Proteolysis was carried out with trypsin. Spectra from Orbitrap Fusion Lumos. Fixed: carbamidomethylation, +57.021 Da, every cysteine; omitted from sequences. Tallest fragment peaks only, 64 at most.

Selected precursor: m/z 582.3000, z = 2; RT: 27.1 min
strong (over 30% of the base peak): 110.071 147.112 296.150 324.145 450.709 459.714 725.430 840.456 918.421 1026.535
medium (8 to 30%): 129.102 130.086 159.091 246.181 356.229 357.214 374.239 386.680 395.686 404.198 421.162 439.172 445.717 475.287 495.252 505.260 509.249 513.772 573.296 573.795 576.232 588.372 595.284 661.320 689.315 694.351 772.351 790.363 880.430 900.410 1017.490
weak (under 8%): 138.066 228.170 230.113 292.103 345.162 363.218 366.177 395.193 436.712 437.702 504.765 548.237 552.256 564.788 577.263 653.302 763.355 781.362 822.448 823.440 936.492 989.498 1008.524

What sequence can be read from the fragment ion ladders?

Precursor m/z = 582.3000, charge = 2+, neutral mass = 1162.585 Da.

y series, read from the C-terminus, beginning at water plus a proton (19.018):
y1 147.112: +128.094 = K
y2 246.181: +99.069 = V
y3 374.239: +128.058 = Q
y4 475.287: +101.048 = T
y5 588.372: +113.085 = L/I
y6 725.430: +137.058 = H
y7 840.456: +115.026 = D
y8 1026.535: +186.079 = W
Subtract the last y ion from the whole peptide (MH+): 137.06 = H

b ions: N-terminus first, starting mass one proton (1.007):
b2 324.145: +323.138 = maybe H + W; order not shown
b3 439.172: +115.027 = D
b4 576.232: +137.060 = H
b5 689.315: +113.083 = L/I
b6 790.363: +101.048 = T
b7 918.421: +128.058 = Q
b8 1017.490: +99.069 = V
Going from the last b ion to the whole peptide (MH+ minus water): 128.09 = K

HWDHLTQVK matches; calculated mass 1162.588 Da. The masses do not tell L from I, so that choice is not read from the ladders.

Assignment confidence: very high
Fragment ions: 110.07: imm(H) | 129.10: y1-H2O | 130.09: y1-NH3 | 147.11: y1 | 159.09: imm(W) | 228.17: y2-H2O | 230.11: int. TQ | 246.18: y2 | 296.15: a2 | 324.15: b2 | 345.16: b5++ | 356.23: y3-H2O | 357.21: y3-NH3 | 363.22: y6++ | 366.18: int. DHL | 374.24: y3 | 386.68: b6-H2O++ | 395.69: b6++ | 421.16: b3-H2O | 439.17: b3 | 450.71: b7-H2O++ | 459.71: b7++ | 475.29: y4 | 504.77: y8-H2O++ | 505.26: y8-NH3++ | 509.25: b8++ | 513.77: y8++ | 548.24: a4 | 552.26: int. WDHL | 573.30: precursor-H2O++ | 573.80: precursor-H2O++ iso1 | 576.23: b4 | 588.37: y5 | 661.32: a5 | 689.32: b5 | 725.43: y6 | 772.35: b6-H2O | 790.36: b6 | 822.45: y7-H2O | 840.46: y7 | 900.41: b7-H2O | 918.42: b7 | 989.50: a8 | 1008.52: y8-H2O | 1017.49: b8 | 1026.54: y8